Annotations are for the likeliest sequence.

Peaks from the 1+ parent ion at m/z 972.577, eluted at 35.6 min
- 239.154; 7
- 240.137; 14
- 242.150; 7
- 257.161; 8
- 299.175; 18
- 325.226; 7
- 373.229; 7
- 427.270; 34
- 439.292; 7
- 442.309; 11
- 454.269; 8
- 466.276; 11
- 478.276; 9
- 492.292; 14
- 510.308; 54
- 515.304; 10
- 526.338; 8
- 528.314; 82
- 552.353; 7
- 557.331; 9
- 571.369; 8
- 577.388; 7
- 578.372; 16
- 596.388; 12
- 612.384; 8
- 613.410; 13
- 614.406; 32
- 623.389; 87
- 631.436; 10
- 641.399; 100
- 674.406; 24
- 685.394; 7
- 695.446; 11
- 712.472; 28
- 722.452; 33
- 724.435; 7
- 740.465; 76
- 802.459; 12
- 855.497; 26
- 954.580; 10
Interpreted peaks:
674.406 y6
802.459 y7 +Q
299.175 b3 +GLQ
427.270 b4 +K
528.314 b5 +T
641.399 b6 +L
740.465 b7 +V
855.497 b8 +D
510.308 b5-H2O
623.389 b6-H2O
722.452 b7-H2O
613.410 a6
712.472 a7
954.580 parent-H2O
242.150 internal LQ
257.161 internal QK
442.309 internal KTLV
Assignment: GLQKTLVDV
Est. probability: 0.99
Lower-ranked matches: none
PTMs: none
Molecular formula: C43H77N11O14
Calculated mass: 971.5651 Da
Bond coverage: 7 of 8
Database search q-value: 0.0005
Protein: Myocardial zonula adherens protein (MYZAP, P0CAP1)
Residues: 173-181
Organism: Homo sapiens
Neutral mass: 971.570 Da
Residues the ladder does not order: G1-L2

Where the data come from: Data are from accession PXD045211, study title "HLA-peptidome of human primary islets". The sample comes from Homo sapiens. Digestion protocol: none (no protease). The mass spectrometer used for acquisition was timsTOF SCP.